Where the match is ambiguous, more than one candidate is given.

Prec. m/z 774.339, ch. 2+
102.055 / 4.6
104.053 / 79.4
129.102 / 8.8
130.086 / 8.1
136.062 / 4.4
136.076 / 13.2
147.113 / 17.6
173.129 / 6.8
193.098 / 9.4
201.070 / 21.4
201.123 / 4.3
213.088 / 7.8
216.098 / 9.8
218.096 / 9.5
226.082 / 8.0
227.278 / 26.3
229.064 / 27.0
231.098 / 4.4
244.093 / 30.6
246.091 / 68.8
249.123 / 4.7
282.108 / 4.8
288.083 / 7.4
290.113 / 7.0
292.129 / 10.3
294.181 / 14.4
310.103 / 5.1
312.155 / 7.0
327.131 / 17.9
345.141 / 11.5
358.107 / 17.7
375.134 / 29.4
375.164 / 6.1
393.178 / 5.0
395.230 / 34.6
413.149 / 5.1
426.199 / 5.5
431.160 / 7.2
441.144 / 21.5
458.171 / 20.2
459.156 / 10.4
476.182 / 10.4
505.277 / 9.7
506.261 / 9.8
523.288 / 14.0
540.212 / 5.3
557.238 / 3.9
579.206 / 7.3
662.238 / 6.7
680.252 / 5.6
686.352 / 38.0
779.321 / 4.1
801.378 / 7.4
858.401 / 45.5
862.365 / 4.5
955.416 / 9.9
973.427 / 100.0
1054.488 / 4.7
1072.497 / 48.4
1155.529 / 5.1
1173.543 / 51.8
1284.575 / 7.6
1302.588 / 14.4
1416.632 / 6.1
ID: MNETVDGDYQTFK (99%)
PTMs: none | Chemical formula: C66H98N16O25S | Share of listed intensity explained: 85% | Bond coverage: 12 of 12 | Termini: one end was not made by the enzyme
Fragment annotation:
ion	m/z
y8	973.43
imm M	104.05
b2	246.09
y10	1173.54
y9	1072.50
y7	858.40
y5	686.35
y3	395.23
internal-NE	244.09
b3	375.13
b2-NH3	229.06
b4-H2O	458.17
internal-NET-H2O	327.13
b3-NH3	358.11
y1	147.11
y11	1302.59
y2	294.18
y4	523.29
imm Y	136.08
internal-NET	345.14
b4-NH3	459.16
b4	476.18
internal-YQ	292.13
y8-H2O	955.42
internal-NE-CO	216.10
y4-NH3	506.26
y4-H2O	505.28
a2	218.10
y1-H2O	129.10
y1-NH3	130.09
internal-NE-H2O	226.08
internal-ET-H2O	213.09
y11-H2O	1284.58
y6	801.38
internal-DGD	288.08
internal-TV-CO	173.13
y12	1416.63
internal-YQT-H2O	375.16
y10-H2O	1155.53
internal-YQT	393.18
internal-TF	249.12
y9-H2O	1054.49
imm E	102.06
internal-ET	231.10
internal-TV	201.12
b5-H2O	557.24

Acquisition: Proteins were cut into peptides with trypsin. Fragmented by HCD.